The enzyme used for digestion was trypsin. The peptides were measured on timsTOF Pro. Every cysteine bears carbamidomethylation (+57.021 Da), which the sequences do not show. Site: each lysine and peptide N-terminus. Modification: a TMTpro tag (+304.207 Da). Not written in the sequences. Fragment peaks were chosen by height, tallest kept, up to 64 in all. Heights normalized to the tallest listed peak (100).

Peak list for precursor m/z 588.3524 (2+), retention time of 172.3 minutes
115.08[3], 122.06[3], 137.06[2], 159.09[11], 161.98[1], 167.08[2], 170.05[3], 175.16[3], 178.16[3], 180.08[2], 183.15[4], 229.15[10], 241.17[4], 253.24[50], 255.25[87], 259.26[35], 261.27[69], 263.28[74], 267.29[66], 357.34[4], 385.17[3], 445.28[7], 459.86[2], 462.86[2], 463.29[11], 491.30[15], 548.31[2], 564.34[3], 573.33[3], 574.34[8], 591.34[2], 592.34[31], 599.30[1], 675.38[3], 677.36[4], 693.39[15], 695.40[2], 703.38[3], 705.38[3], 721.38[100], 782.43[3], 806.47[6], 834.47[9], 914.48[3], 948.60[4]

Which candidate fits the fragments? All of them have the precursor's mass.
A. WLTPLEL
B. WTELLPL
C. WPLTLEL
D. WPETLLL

B, sequence WTELLPL. Matched b and y fragment ions: 1 for A, 5 for B, 1 for C and 1 for D.

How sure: 90%
Assignments: b3 (721.38), b2 (592.34), a3 (693.39), b1 (491.30), W immonium (159.09), y2 (229.15), b4 (834.47), a4 (806.47)